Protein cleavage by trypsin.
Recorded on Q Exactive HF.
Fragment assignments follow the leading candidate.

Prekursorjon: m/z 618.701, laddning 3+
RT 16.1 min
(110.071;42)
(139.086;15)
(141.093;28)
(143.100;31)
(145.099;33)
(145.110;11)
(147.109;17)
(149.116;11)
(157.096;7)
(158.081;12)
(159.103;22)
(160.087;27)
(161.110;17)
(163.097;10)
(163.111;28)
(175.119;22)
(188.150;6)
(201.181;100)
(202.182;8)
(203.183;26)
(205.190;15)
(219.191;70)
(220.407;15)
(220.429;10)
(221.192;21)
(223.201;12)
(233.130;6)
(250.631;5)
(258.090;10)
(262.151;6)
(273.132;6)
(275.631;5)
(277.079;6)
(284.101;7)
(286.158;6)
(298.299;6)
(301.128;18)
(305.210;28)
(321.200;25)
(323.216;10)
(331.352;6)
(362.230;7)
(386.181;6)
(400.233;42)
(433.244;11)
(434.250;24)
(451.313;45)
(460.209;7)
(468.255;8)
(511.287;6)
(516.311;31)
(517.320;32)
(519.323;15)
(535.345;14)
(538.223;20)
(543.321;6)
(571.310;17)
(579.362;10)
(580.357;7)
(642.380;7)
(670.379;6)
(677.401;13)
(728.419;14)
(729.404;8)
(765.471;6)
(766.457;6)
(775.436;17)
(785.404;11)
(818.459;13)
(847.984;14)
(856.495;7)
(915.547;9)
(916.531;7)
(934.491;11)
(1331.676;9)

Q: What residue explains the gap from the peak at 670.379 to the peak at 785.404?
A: With a residue mass of 115.027, aspartate (D) matches the gap of 115.025.

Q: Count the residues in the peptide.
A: Peptide length = 8 residues.

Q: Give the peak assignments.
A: immonium H = 110.071 | b2^2 = 286.158 | whole tag = 305.210 | b1 = 434.250 | y1 = 451.313 | y4^2 = 535.345 | a2 = 543.321 | b2 = 571.310 | y2 = 580.357 | y6^2 = 642.380 | b3 = 670.379 | b4 = 785.404

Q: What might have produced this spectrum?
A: [+304.2054]-EHVDGK[+304.2054]EK[+304.2054] [0.98]